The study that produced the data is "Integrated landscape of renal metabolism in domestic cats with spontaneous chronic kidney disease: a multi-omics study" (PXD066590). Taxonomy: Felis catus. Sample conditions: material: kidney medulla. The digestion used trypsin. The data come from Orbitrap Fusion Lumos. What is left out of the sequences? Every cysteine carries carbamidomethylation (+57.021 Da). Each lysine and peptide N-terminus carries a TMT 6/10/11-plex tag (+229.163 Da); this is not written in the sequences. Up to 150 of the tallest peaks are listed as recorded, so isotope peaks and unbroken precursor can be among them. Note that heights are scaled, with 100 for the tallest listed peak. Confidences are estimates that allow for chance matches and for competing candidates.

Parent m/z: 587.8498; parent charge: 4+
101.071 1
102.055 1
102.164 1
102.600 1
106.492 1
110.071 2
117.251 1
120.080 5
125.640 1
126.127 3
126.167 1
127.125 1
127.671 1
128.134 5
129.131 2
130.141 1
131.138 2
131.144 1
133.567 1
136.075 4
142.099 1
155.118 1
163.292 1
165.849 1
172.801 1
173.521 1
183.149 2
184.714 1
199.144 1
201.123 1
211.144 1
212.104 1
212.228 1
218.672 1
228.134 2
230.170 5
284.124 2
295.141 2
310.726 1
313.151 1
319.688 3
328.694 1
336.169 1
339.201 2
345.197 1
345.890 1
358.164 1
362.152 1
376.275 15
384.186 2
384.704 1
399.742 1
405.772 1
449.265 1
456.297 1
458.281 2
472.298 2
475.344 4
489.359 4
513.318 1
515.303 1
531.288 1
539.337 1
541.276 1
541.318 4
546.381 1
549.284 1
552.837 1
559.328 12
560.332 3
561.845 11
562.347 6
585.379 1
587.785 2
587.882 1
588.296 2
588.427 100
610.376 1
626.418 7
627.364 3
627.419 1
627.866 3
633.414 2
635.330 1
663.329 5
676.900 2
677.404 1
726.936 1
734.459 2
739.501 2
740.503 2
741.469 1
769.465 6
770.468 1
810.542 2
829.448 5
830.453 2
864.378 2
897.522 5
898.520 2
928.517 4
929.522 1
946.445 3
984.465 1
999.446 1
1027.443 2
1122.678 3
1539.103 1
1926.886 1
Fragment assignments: y1 376.275 | y2 489.359 | y3 626.418 | y4 739.501 | y5 810.542 | y5++ 405.772 | y6++ 456.297 | y7++ 513.318 | y8 1122.678 | y8++ 561.845 | y9++ 627.364 | y10++ 676.900 | b1 345.197 | b2 458.281 | b3 559.328 | b5 769.465 | b6 897.522 | y8-H2O++ 552.837 | b3-H2O 541.318 | a5 741.469 | internal PL-CO 183.149 | internal VV 199.144 | internal PL 211.144 | internal PN 212.104 | internal QV 228.134 | internal PNT-H2O 295.141 | internal PNT 313.151 | internal PLQ 339.201 | internal PNTA 384.186 | Imm-Q 101.071 | Imm-H 110.071 | intact tag 230.170 | reporter 126.127 | reporter 127.125 | reporter 128.134 | reporter 129.131 | reporter 130.141 | reporter 131.138 | reporter 131.144 | b3 isotope 560.332 | y8++ isotope 562.347 | y3 isotope 627.419 | y9++ isotope 627.866 | y10++ isotope 677.404 | y4 isotope 740.503 | b5 isotope 770.468 | b6 isotope 898.520
Shortlist:
#1 DITPLQVVMPNTALHLK 0.99
Modified residues: only the fixed ones | Monoisotopic mass: 2347.3703 Da | Error: -0.1 ppm | Explained intensity: 42% | Species: Felis catus